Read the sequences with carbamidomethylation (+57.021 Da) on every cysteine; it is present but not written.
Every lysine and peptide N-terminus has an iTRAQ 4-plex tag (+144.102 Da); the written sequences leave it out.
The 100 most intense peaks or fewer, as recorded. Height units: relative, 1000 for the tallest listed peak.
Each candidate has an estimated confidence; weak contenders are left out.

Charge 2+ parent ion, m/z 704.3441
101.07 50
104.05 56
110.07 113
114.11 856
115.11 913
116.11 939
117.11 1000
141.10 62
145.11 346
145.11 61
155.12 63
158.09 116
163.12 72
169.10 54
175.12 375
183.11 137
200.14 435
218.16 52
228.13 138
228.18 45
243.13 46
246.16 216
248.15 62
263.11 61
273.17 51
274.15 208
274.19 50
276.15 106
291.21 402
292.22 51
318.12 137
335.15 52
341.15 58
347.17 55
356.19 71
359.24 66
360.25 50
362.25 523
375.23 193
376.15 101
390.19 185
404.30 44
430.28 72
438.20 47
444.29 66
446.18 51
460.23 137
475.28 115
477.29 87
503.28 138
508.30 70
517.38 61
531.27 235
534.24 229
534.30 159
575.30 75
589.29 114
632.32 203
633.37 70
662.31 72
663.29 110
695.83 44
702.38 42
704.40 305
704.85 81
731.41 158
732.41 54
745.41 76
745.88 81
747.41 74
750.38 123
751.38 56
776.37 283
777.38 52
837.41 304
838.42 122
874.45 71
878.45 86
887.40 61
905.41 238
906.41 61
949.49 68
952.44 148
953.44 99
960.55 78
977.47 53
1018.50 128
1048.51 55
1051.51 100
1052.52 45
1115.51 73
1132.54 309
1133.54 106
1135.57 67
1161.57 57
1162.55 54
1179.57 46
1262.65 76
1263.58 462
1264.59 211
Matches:
1) MNLELEAQCR, very high
Modified residues: only the fixed ones; Elemental formula: C54[13C]3H98N17[15N]O19S2; Precursor error: -2.2 ppm; Matched intensity: 49%; Bond coverage: 8 of 9; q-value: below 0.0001; Protein match: Actin-like protein 10 (Actl10, A2AKE7); Species: Mus musculus; Neutral mass: 1406.674 Da; Order not fixed by the main ion series: A7-Q8
Fragment ions: 175.12 -> y1 | 335.15 -> y2 | 534.24 -> y4 | 663.29 -> y5 | 776.37 -> y6 | 905.41 -> y7 | 1018.50 -> y8 | 1132.54 -> y9 | 276.15 -> b1 | 390.19 -> b2 | 503.28 -> b3 | 632.32 -> b4 | 745.41 -> b5 | 874.45 -> b6 | 158.09 -> y1-NH3 | 318.12 -> y2-NH3 | 446.18 -> y3-NH3 | 887.40 -> y7-H2O | 1115.51 -> y9-NH3 | 248.15 -> a1 | 475.28 -> a3 | 695.83 -> precursor-NH3(2+) | 101.07 -> immonium Q | 104.05 -> immonium M | 145.11 -> intact tag | 114.11 -> reporter ion | 115.11 -> reporter ion | 116.11 -> reporter ion | 117.11 -> reporter ion | 906.41 -> y7+i | 1133.54 -> y9+i

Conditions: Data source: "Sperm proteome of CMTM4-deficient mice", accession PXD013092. The material is from Mus musculus. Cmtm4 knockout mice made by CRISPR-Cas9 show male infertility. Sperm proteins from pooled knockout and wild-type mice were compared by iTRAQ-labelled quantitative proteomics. Sample conditions: material: sperm; itraq mix: Cmtm4 knockout and wild type. The digest was prepared with trypsin. Acquired on Q Exactive.